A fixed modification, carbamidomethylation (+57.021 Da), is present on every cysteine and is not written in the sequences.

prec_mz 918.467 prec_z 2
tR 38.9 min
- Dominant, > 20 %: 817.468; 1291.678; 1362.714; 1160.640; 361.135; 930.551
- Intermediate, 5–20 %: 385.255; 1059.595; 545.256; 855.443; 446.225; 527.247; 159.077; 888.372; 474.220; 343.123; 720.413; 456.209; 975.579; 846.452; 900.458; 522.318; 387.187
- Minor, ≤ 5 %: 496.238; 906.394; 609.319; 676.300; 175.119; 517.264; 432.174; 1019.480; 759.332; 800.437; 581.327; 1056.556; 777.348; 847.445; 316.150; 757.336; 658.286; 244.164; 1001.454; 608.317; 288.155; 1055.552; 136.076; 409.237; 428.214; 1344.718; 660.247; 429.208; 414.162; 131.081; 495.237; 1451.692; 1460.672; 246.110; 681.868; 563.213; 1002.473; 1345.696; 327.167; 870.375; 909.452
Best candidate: SASDIAMTELPPTHPIR
Conf.: almost certain, 99%
PTMs: none; Molecular formula: C79H130N22O26S; Theoretical neutral mass: 1834.9247 Da; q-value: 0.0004; Species: Psylliodes chrysocephalus
Annotated peaks:
175.119	y1
385.255	y3
522.318	y4
720.413	y6
817.468	y7
930.551	y8
1059.595	y9
1160.640	y10
1291.678	y11
1362.714	y12
681.868	y12++
159.077	b2
246.110	b3
361.135	b4
474.220	b5
545.256	b6
676.300	b7
777.348	b8
906.394	b9
1019.480	b10
1451.692	b14
800.437	y7-NH3
1344.718	y12-H2O
1345.696	y12-NH3
343.123	b4-H2O
456.209	b5-H2O
527.247	b6-H2O
658.286	b7-H2O
759.332	b8-H2O
888.372	b9-H2O
1001.454	b10-H2O
131.081	a2
446.225	a5
517.264	a6
909.452	precursor-H2O++
316.150	int. SDI
387.187	int. ASDI

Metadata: The sample was obtained from Psylliodes chrysocephalus. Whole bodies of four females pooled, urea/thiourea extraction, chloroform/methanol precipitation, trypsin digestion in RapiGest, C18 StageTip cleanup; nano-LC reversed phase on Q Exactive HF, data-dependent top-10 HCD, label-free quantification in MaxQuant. Proteins were proteolysed with trypsin. Precursors were fragmented using HCD.